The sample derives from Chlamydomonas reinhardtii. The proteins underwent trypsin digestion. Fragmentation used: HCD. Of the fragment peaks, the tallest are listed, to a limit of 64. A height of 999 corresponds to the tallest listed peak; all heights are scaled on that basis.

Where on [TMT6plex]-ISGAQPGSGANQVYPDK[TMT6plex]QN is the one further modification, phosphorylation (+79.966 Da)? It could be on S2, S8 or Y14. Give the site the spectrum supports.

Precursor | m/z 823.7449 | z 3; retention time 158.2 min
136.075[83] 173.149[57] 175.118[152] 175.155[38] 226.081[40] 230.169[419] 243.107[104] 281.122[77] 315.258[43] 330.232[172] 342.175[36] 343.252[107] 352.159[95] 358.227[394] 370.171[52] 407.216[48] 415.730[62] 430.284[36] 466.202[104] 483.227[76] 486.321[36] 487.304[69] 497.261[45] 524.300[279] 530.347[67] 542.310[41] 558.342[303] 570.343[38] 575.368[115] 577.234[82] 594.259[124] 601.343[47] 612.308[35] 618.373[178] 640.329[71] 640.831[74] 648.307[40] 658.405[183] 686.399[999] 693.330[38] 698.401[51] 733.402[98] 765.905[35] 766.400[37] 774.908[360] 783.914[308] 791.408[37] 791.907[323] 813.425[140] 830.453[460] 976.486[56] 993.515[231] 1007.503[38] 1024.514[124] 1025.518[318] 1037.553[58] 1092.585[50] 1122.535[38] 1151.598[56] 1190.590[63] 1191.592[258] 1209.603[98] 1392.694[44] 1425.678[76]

b3 at 487.304, b4 at 558.342 and b5 at 686.399 can be explained by S8 but not by S2. Checked against y6++ at 497.261, y6 at 993.515 and y7 at 1092.585: S8 fits, no fit for Y14. The modification resides on S8; written in full, [TMT6plex]-ISGAQPGS[Phospho]GANQVYPDK[TMT6plex]QN.

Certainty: 99%
Ions assigned:
- b5, 686.399
- y5, 830.453
- cleaved tag, 230.169
- b4, 558.342
- y6, 993.515
- a5, 658.405
- y3, 618.373
- y5-NH3, 813.425
- b1, 343.252
- y2-H2O, 243.107
- y4, 733.402
- imm(Y), 136.075
- b3, 487.304
- a4, 530.347
- y5++, 415.730
- b10-H3PO4, 1037.553
- y6-NH3, 976.486
- b11-H3PO4, 1151.598
- internal PDK[TMT6plex]Q, 698.401
- y7, 1092.585
- y5-NH3++, 407.216
- y3-NH3, 601.343
- y6++, 497.261
- a1, 315.258
- internal PDK[TMT6plex], 570.343
- internal NQV, 342.175
- b2, 430.284